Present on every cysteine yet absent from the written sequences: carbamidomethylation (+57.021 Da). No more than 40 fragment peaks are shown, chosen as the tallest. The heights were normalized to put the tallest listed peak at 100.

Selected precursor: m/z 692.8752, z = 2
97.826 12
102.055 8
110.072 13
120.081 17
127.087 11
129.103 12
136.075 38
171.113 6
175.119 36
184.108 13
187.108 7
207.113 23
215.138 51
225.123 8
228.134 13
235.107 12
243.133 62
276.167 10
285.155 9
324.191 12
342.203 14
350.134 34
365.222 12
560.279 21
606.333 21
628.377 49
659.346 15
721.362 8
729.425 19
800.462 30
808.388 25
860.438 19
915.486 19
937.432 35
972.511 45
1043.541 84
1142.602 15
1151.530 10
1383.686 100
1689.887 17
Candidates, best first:
1. ELVAGDATPSGVLR (99%)
PTMs: none
Elemental formula: C59H101N17O21
Matched intensity: 47%
Bonds covered: 8 of 13
Order not fixed by the main ion series: E1-L2, P9-L13
Ion assignments:
97.826 12 ?
102.055 8 a1
110.072 13 ?
120.081 17 ?
127.087 11 ?
129.103 12 ?
136.075 38 ?
171.113 6 VA internal
175.119 36 y1
184.108 13 ?
187.108 7 ?
207.113 23 ?
215.138 51 a2
225.123 8 b2-H2O
228.134 13 VAG internal
235.107 12 ?
243.133 62 b2
276.167 10 ?
285.155 9 ?
324.191 12 b3-H2O
342.203 14 b3
350.134 34 ?
365.222 12 ?
560.279 21 ?
606.333 21 ?
628.377 49 y6
659.346 15 ?
721.362 8 ?
729.425 19 y7
800.462 30 y8
808.388 25 ?
860.438 19 ?
915.486 19 y9
937.432 35 ?
972.511 45 y10
1043.541 84 y11
1142.602 15 ?
1151.530 10 ?
1383.686 100 ?
1689.887 17 ?

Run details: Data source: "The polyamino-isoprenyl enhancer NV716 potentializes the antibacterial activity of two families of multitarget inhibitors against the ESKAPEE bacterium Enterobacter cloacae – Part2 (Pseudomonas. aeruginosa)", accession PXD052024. Derived from Pseudomonas aeruginosa BWHPSA046. The sample: strain: PAO1; material: total cell lysate; extract: streptavidin enrichment of desthiobiotin-clicked proteins. The enzyme used for digestion was trypsin. Instrument = Q Exactive Plus. Charge deconvolution was applied to those fragments whose charge was readable.